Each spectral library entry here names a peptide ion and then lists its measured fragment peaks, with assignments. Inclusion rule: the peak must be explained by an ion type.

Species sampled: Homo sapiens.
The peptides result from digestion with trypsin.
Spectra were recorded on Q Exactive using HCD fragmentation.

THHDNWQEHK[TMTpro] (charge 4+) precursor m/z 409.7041
101.071: 4.80 Q immonium, 102.055: 4.91 E immonium, 110.072: 100.00 H immonium, 159.092: 30.79 W immonium
221.103: 6.53 b2-H2O, 239.114: 10.71 b2, 253.093: 9.70 int HD, 267.109: 4.60 int EH
275.125: 7.94 int HH, 294.693: 11.77 y2^2, 303.123: 2.78 b5^2, 305.214: 10.56 intact tag
358.163: 3.59 b3-H2O, 367.136: 6.12 int HDN, 376.173: 7.23 b3, 414.730: 9.84 y4-NH3^2
451.320: 35.01 y1, 504.198: 3.07 int HHDN, 588.380: 12.77 y2, 605.244: 2.62 b5
717.420: 4.06 y3
Confidence: 99%